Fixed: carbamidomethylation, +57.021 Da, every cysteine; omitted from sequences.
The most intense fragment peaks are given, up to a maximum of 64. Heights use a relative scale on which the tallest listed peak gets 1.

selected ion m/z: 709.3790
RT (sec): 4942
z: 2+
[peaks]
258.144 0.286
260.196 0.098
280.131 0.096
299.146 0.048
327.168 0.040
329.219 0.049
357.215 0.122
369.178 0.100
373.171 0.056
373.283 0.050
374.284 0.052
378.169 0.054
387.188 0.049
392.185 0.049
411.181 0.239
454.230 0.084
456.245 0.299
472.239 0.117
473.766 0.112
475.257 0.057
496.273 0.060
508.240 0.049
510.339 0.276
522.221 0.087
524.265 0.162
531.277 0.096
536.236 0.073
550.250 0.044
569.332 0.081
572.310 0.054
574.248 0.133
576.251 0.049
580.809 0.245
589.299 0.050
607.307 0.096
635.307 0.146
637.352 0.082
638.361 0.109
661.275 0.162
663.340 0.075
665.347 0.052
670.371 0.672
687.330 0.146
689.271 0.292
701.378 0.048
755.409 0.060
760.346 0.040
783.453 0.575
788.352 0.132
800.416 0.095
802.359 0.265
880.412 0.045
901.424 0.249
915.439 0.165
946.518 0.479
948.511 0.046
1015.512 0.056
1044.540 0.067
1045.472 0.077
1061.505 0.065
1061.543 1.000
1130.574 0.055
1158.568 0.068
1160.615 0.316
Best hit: SGLVDYICHILK - 99%
Calculated monoisotopic mass: 1416.7435 Da | Error: -0.1 ppm | Explained intensity: 61% | Bonds covered: 9 of 11 | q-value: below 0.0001
Fragment assignments: 260.196: y2 +LK, 373.283: y3 +I, 510.339: y4 +H, 670.371: y5 +C, 783.453: y6 +I, 946.518: y7 +Y, 473.766: y7(2+), 1061.543: y8 +D, 531.277: y8(2+), 1160.615: y9 +V, 580.809: y9(2+), 637.352: y10(2+) +L, 258.144: b3 +SGL, 357.215: b4 +V, 472.239: b5 +D, 635.307: b6 +Y, 1045.472: b9 +ICH, 1158.568: b10 +I, 454.230: b5-H2O, 329.219: a4, 607.307: a6, 378.169: internal VDY, 411.181: internal ICH, 524.265: internal ICHI, 574.248: internal YICH

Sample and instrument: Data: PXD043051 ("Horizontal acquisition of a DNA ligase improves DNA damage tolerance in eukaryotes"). Source species: Adineta vaga. Sample conditions: material: whole animal soluble protein extract. Protease for the digest: trypsin. Note that the instrument was timsTOF Pro.